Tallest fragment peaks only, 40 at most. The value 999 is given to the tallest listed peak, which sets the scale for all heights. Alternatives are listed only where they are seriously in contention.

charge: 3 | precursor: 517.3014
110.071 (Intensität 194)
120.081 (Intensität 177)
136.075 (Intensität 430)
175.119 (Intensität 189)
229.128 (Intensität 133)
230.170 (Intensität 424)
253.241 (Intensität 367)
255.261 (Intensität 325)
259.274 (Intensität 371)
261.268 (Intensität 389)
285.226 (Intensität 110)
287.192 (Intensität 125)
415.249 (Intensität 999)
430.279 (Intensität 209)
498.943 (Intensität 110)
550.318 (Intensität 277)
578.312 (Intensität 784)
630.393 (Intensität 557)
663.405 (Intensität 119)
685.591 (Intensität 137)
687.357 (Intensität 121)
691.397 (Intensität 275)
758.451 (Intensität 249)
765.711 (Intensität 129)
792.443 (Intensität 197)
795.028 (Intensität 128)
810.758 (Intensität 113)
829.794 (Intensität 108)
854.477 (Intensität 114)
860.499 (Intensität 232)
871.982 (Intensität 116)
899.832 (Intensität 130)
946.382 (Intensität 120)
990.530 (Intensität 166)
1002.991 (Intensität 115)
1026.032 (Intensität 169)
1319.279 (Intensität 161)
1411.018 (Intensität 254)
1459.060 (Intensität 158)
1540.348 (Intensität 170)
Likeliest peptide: (tmt)-GQYLTQSLAIAR, probability 0.99
Modified residues: a TMT 6/10/11-plex tag on the N-terminus; Matched intensity: 51%; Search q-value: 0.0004; Protein match: Prostaglandin-H2 D-isomerase / glutathione transferase (MGAL_10B019345, A0A8B6GEG5); Residues: 58-69; Taxon: Mytilus galloprovincialis; Order taken from the database: S7-L8, A9-A11
Fragment annotation: 136.075 = imm(Y); 175.119 = y1; 229.128 = y2-17; 230.170 = whole tag; 287.192 = b1; 415.249 = b2; 430.279 = y4; 550.318 = a3; 578.312 = b3; 630.393 = y6; 663.405 = a4; 691.397 = b4; 758.451 = y7; 792.443 = b5

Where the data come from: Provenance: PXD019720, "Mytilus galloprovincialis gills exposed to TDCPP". The sample was taken from Mytilus galloprovincialis. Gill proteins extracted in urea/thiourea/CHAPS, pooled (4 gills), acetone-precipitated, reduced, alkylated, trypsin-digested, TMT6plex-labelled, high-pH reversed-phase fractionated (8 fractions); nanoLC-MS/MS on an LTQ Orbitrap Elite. Recorded for this sample: run type: fraction series; material: gills; mixed conditions: control, solvent control (acetone) and TDCPP 10 µg/L at 7 and 28 days; extract: high pH reversed-phase peptide fraction; fraction: fraction 7. The proteins had been digested by trypsin. The spectra were recorded on LTQ Orbitrap Elite.